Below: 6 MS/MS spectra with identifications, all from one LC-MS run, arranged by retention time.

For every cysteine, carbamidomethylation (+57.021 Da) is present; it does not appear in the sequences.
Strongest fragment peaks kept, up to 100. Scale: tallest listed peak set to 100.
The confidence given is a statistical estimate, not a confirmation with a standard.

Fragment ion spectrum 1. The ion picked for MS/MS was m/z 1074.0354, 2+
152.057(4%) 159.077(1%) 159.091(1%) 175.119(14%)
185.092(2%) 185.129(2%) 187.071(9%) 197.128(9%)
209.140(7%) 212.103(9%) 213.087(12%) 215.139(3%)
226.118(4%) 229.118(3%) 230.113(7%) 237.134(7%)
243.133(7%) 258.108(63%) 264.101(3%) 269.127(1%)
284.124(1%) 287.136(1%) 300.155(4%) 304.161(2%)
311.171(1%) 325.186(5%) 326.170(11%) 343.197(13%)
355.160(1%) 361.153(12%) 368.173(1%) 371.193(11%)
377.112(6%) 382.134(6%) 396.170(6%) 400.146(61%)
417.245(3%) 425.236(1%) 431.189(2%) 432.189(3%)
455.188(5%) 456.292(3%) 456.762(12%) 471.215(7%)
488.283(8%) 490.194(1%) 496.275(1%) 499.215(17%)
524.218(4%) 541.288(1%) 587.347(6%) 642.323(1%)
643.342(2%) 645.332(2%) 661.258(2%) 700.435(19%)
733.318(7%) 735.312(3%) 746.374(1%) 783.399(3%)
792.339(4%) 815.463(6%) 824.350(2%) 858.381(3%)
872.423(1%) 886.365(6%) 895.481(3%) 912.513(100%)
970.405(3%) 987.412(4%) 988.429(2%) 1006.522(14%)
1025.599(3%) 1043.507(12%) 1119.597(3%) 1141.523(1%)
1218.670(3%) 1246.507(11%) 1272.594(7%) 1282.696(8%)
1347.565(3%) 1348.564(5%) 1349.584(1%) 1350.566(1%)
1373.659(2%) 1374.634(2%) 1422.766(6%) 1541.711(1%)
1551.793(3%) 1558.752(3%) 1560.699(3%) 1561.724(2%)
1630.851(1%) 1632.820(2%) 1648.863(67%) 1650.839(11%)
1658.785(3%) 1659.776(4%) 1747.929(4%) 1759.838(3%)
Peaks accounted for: 175.12 y1; 226.12 internal-PAG; 284.12 internal-PEG; 326.17 internal-VPE; 368.17 internal-MHV; 382.13 b3-H2O; 400.15 b3; 417.25 internal-GFVI; 431.19 internal-PEGF; 456.29 y4; 499.22 b4; 643.34 internal-PEGFVI; 1006.52 y10; 1119.60 y11; 1218.67 y12; 1422.77 y14; 1551.79 y15; 1630.85 y16-H2O; 1648.86 y16; 1747.93 y17
Peptide matches:
#1 MMHVPEGFVIPAGGMHPLAR, probability 0.90
Molecular formula: C96H151N27O23S3
Intensity explained: 30%

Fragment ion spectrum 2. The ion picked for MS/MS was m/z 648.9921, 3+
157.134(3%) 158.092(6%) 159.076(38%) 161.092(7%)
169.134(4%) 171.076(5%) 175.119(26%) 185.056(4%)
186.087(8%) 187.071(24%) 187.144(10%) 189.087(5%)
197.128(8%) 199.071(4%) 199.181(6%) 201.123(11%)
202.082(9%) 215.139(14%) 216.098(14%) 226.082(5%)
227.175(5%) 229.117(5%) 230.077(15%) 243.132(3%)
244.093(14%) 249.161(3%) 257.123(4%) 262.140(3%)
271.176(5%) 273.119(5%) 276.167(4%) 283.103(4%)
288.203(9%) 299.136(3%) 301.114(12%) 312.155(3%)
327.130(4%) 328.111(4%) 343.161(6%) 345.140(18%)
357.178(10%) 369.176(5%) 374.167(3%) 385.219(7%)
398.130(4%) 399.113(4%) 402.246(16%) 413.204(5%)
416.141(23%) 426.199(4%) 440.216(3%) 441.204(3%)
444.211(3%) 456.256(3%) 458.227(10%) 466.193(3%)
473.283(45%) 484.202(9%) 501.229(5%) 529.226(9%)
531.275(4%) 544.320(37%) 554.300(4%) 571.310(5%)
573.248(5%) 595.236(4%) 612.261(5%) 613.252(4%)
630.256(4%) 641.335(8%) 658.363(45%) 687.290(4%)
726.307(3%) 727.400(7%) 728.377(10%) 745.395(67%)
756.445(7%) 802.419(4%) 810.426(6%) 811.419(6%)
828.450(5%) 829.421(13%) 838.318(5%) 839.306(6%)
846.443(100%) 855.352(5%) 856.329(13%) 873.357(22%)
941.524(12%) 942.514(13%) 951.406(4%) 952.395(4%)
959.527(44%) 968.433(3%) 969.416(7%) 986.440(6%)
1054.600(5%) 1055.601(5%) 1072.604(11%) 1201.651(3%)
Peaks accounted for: 158.09 y1-NH3; 159.08 a2; 161.09 internal-TS-CO; 171.08 internal-TS-H2O; 175.12 y1; 186.09 internal-AN; 187.07 b2; 187.14 internal-LT-CO; 189.09 internal-TS; 197.13 internal-LT-H2O; 199.18 internal-LL-CO; 201.12 internal-DL-CO; 202.08 internal-SN; 215.14 internal-LT; 216.10 internal-TN; 226.08 internal-NE-H2O; 227.18 internal-LL; 229.12 internal-DL; 230.08 internal-ND; 243.13 internal-EL; 244.09 internal-NE; 257.12 internal-NAA; 271.18 y2-NH3; 273.12 a3; 283.10 b3-H2O; 288.20 y2; 301.11 b3; 327.13 internal-TNE-H2O; 343.16 internal-NDL; 345.14 internal-TNE; 357.18 internal-NEL; 374.17 internal-TSNA; 385.22 y3-NH3; 398.13 b4-H2O; 399.11 b4-NH3; 402.25 y3; 416.14 b4; 444.21 internal-NDLT; 456.26 y4-NH3; 458.23 internal-LTNE; 473.28 y4; 501.23 a5; 529.23 b5; 544.32 y5; 612.26 b6-H2O; 613.25 b6-NH3; 641.34 y6-NH3; 658.36 y6; 726.31 b7-H2O; 745.40 y7; 829.42 y8-NH3; 846.44 y8; 855.35 b8-H2O; 856.33 b8-NH3; 873.36 b8; 941.52 y9-H2O; 959.53 y9; 968.43 b9-H2O; 969.42 b9-NH3; 986.44 b9; 1054.60 y10-H2O; 1055.60 y10-H2O 13C; 1072.60 y10; 1201.65 y11
Peptide matches:
#1 DANDLTNELLTSNAANLR, probability 0.99
Molecular formula: C79H133N25O32
Intensity explained: 83%

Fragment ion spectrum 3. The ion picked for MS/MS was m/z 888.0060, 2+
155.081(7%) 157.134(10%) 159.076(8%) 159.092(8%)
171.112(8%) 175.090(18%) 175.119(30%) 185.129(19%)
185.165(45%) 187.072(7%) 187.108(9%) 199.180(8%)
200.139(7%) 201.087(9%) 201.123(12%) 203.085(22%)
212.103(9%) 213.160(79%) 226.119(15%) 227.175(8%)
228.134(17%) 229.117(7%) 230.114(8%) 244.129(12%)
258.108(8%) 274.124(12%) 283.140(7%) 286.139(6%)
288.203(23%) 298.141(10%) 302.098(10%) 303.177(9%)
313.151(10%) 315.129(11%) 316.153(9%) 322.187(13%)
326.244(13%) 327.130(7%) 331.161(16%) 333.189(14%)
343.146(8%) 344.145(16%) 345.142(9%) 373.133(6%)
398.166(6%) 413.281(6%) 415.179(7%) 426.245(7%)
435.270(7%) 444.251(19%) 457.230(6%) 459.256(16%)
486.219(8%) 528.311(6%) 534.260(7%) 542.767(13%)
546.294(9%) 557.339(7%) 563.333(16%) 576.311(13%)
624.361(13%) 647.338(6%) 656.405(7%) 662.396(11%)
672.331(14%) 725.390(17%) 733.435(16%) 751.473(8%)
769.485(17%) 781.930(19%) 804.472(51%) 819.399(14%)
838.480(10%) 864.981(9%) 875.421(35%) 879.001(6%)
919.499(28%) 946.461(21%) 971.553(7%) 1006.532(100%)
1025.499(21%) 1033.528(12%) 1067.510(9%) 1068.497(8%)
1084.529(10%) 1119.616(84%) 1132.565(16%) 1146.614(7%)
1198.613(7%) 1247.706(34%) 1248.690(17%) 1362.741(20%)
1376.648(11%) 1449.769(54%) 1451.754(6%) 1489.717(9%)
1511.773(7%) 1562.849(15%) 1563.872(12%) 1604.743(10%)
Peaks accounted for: 159.08 internal-DA-CO; 171.11 internal-AV; 175.12 y1; 185.17 a2; 187.07 internal-DA; 199.18 internal-LI-CO; 200.14 internal-VQ-CO; 201.12 internal-IS; 213.16 b2; 227.18 internal-LI; 228.13 internal-VQ; 244.13 internal-DK; 258.11 internal-DAA; 298.14 internal-ISD-H2O; 313.15 internal-SDK-H2O; 316.15 internal-ISD; 322.19 y2; 326.24 b3; 331.16 internal-SDK; 345.14 internal-SDAA; 413.28 b4; 435.27 y3; 528.31 b5; 546.29 y4-NH3; 563.33 y4; 624.36 y11++; 656.41 b6; 662.40 y5; 725.39 y13++; 733.44 y6; 751.47 b7-H2O; 769.49 b7; 781.93 y14++; 804.47 y7; 838.48 y15++; 879.00 prec-H2O++; 919.50 y8; 971.55 b9; 1006.53 y9; 1119.62 y10; 1247.71 y11; 1362.74 y12; 1449.77 y13; 1562.85 y14
Peptide matches:
#1 VLISDKLSDAAVQIFR, probability 0.99
Molecular formula: C80H135N21O24
Intensity explained: 58%

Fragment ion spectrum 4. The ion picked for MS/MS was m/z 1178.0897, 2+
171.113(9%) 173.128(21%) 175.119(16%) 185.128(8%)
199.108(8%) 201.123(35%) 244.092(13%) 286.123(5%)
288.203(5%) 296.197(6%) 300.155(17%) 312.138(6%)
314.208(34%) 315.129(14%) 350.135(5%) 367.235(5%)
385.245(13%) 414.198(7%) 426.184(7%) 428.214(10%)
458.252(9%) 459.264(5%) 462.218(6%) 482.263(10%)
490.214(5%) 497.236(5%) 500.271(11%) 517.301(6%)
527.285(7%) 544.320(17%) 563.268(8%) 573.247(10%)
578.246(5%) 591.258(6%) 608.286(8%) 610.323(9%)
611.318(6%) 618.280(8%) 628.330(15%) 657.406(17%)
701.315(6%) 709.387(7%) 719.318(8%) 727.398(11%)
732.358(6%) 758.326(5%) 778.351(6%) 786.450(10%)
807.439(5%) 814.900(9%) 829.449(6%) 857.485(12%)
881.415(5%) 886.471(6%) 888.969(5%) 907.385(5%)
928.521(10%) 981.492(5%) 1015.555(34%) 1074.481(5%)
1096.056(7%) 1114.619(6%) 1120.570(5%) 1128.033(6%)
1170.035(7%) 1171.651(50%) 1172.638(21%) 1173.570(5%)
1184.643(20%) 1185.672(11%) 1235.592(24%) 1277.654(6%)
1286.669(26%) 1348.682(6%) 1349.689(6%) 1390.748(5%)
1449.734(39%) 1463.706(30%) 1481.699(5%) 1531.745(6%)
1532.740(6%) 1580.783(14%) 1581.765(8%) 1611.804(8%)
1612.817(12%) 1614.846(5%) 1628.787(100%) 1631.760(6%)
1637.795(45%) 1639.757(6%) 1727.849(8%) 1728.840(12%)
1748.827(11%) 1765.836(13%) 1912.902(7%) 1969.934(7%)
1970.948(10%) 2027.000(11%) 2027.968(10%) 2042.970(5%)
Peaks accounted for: 173.13 a2; 201.12 b2; 296.20 b3-H2O; 300.16 internal-LAD; 314.21 b3; 315.13 internal-ADQ; 350.14 internal-YAD; 367.24 b4-H2O; 385.25 b4; 414.20 internal-ADQV; 428.21 internal-LADQ; 458.25 internal-PGFR; 482.26 b5-H2O; 500.27 b5; 610.32 b6-H2O; 628.33 b6; 709.39 b7-H2O; 727.40 b7; 814.90 y14++; 981.49 b18++; 1074.48 y9; 1184.64 b11; 1531.75 y13; 1532.74 y13 13C; 1628.79 y14; 1727.85 y15; 1728.84 y15 13C; 1970.95 y17
Peptide matches:
#1 SILADQVPGFRPPPHYADLDF, probability 0.99
Molecular formula: C110H159N27O31
Intensity explained: 36%
Probable co-eluting peptide: TPMGGFQGMYDGVSAAELGGAAIR, charge 2, m/z 1178.55; its peaks: 175.12 y1; 199.11 b2; 288.20 y2; 544.32 y6; 591.26 b6; 657.41 y7; 719.32 b7; 786.45 y8; 857.49 y9; 907.39 b9; 928.52 y10; 1015.56 y11; 1114.62 y12; 1171.65 y13; 1286.67 y14; 1449.73 y15; 1580.78 y16; 1637.80 y17; 1969.93 y20

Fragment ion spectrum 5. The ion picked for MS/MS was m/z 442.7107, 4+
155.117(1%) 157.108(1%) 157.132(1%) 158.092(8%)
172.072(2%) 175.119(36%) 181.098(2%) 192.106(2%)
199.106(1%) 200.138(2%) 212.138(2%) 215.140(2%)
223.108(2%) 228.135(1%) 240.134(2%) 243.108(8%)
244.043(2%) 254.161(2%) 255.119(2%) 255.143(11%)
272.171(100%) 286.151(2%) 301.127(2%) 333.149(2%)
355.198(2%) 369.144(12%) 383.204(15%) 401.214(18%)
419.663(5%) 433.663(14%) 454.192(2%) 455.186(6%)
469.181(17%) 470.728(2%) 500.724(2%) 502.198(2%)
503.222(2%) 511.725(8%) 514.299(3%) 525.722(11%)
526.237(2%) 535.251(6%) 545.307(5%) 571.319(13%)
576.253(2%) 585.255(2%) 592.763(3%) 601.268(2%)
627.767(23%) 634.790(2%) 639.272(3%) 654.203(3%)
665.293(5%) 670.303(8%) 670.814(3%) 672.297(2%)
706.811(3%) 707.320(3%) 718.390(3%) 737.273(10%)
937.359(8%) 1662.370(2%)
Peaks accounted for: 157.11 y1-H2O; 158.09 y1-NH3; 175.12 y1; 469.18 b7++; 525.72 b8++; 576.25 b9++; 672.30 b11-H2O++; 718.39 y6; 937.36 b7
Peptide matches:
#1 CFDDNERLTLPMTR, probability 0.85
#2 something else, probability 0.15
Molecular formula: C73H118N22O25S2
Intensity explained: 20%

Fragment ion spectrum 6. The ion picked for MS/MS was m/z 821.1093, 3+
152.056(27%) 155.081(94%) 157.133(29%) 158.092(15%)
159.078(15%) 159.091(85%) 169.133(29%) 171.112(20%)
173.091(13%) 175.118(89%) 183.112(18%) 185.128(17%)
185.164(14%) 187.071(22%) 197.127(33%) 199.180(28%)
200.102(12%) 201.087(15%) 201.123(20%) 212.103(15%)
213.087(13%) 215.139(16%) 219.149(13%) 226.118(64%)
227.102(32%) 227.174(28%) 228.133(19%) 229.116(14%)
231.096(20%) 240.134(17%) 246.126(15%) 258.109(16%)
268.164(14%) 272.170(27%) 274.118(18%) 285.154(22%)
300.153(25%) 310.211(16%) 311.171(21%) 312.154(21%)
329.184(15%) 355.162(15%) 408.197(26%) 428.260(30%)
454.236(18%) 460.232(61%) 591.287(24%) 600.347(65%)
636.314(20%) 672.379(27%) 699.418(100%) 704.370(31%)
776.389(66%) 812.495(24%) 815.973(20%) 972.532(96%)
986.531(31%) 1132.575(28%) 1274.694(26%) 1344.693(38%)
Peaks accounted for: 158.09 y1-NH3; 175.12 y1; 200.10 b3; 408.20 b5; 636.31 b7; 672.38 y7; 972.53 b10-H2O; 986.53 y10
Peptide matches:
#1 GAAHAIDILQKDIESNLGQLGAAR, probability 0.90
Molecular formula: C105H177N33O35
Intensity explained: 18%

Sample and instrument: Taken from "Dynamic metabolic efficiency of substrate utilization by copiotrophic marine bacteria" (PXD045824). The study's record names Alteromonas macleodii and Ruegeria pomeroyi DSS-3. Recorded for this sample: strain: DSS-3; material: cells; medium: glucose + acetate. The enzyme used for digestion was trypsin. MS/MS acquired on Orbitrap Fusion.